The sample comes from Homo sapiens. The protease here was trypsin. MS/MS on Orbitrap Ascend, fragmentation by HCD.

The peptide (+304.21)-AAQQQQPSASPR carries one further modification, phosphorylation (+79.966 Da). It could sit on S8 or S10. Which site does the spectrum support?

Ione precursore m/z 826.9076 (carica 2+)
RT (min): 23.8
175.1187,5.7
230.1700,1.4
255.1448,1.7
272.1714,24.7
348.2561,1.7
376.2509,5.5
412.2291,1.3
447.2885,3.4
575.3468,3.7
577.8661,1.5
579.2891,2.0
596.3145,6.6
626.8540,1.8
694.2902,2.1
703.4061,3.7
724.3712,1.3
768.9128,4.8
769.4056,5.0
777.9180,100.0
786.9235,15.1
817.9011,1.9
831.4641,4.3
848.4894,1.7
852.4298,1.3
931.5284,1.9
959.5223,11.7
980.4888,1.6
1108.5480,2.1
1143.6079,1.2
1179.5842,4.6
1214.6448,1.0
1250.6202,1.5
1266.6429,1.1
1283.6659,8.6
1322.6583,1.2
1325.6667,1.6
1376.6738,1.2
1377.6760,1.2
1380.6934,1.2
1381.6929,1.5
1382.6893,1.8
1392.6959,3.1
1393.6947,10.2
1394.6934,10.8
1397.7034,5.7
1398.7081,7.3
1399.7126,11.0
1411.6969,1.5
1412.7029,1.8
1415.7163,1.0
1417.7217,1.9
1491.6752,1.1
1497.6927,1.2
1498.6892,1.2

With the modification on S10 there is a fit to b8 at 1143.6079 and b9 at 1214.6448; with it on S8 there is not. The position is S10, as in (+304.21)-AAQQQQPSAS(+79.97)PR.

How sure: 99%
Fragment annotation:
ion	m/z
y1	175.1187
y2-NH3	255.1448
y2	272.1714
a1	348.2561
b1	376.2509
y4-H3PO4	412.2291
b2	447.2885
b3	575.3468
y6-H3PO4	596.3145
y6	694.2902
b4	703.4061
y7-H3PO4	724.3712
precursor-H3PO4++	777.9180
precursor-H2O++	817.9011
b5	831.4641
y8-H3PO4	852.4298
a6	931.5284
b6	959.5223
y9-H3PO4	980.4888
y10-H3PO4	1108.5480
b8	1143.6079
y11-H3PO4	1179.5842
b9	1214.6448
b10-H3PO4	1283.6659